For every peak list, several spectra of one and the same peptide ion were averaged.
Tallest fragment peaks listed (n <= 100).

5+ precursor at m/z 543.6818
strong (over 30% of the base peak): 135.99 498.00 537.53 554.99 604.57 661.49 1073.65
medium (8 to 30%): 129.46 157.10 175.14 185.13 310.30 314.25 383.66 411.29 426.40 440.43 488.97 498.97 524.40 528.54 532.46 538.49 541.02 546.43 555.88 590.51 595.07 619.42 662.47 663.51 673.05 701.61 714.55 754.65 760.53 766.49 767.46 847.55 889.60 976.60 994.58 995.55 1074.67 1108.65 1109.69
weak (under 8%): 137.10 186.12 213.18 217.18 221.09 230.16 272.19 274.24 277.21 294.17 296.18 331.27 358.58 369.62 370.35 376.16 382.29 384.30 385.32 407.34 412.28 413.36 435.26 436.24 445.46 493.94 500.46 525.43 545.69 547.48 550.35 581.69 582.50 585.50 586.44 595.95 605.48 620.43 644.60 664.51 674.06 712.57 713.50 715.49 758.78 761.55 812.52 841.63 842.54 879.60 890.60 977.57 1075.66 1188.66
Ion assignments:
immonium Y 135.99
y1-H2O 157.10
y1 175.14
y2 274.24
b2-NH3 277.21
b2 294.17
b5²⁺ 310.30
y5²⁺ 331.27
b3 407.34
y3 411.29
y3 isotope 412.28
b7²⁺ 440.43
y8²⁺ or b8-H2O²⁺ 488.97
b8²⁺ 498.00
y4 524.40
y4 isotope 525.43
y9²⁺ 537.53
b9²⁺ 554.99
y10²⁺ 595.07
b10²⁺ 604.57
b5 619.42
b5 isotope 620.43
y5 661.49
y5 isotope 662.47
y12²⁺ 673.05
b12²⁺ 714.55
y13²⁺ 754.65
y6 760.53
y6 isotope 761.55
b6 766.49
b22³⁺ 847.55
b7 879.60
y7 889.60
y7 isotope 890.60
y8 976.60
b8 994.58
b8 isotope 995.55
y9 1073.65
y9 isotope 1074.67
b9 1108.65
b9 isotope 1109.69
y10 1188.66
Proposed peptide: HRLPDFLDNVYGVDPSEVHIHVR - near certain
Chemical formula: C122H184N36O35 | Share of listed intensity explained: 68% | Backbone bonds with an ion: 20 of 22 | Residues the ladder does not order: H1-R2, P4-D5

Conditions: The origin of the sample is Zea mays. MS/MS fragmentation: HCD. Expect fragment mass errors of up to 0.5 m/z.